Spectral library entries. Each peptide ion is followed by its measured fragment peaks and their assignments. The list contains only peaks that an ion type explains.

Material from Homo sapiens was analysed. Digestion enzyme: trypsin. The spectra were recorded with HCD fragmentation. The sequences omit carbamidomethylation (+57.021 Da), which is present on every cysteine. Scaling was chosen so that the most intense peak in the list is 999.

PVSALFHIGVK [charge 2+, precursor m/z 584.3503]
-----
110.072; 77 (imm(H))
120.082; 43 (imm(F))
129.102; 36 (y(1)-H2O)
130.087; 33 (y(1)-NH3)
147.114; 78 (y(1))
169.134; 999 (a(2))
187.108; 33 (internal-VS)
197.129; 268 (b(2))
284.162; 67 (b(3))
285.135; 52 (internal-FH)
303.204; 67 (y(3))
337.189; 39 (b(4)-H2O)
355.200; 53 (b(4))
398.222; 47 (internal-LFH)
416.293; 102 (y(4))
535.827; 45 (y(10)++)
553.350; 177 (y(5))
700.417; 238 (y(6))
752.412; 40 (b(7))
813.503; 159 (y(7))
884.544; 62 (y(8))
971.568; 814 (y(9))
1070.649; 173 (y(10))
-----
Estimated probability: 0.99

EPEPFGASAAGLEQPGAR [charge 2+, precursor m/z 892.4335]
-----
120.081; 100 (imm(F))
175.119; 88 (y(1))
199.108; 70 (a(2))
209.092; 111 (b(2)-H2O)
217.133; 242 (internal-PF-CO)
227.102; 323 (b(2))
245.126; 57 (internal-PF)
302.151; 137 (internal-PFG)
338.134; 224 (b(3)-H2O)
373.189; 129 (internal-PFGA)
383.203; 73 (y(4)-NH3)
400.231; 668 (y(4))
528.290; 323 (y(5))
582.259; 278 (b(5)-H2O)
639.278; 529 (b(6)-H2O)
657.329; 317 (y(6))
710.319; 308 (b(7)-H2O)
714.868; 618 (y(15)++)
827.436; 725 (y(8))
898.475; 826 (y(9))
969.507; 516 (y(10))
1056.544; 999 (y(11))
1127.592; 283 (y(12))
1184.609; 760 (y(13))
1331.671; 81 (y(14))
1428.720; 409 (y(15))
-----
Estimated probability: 0.99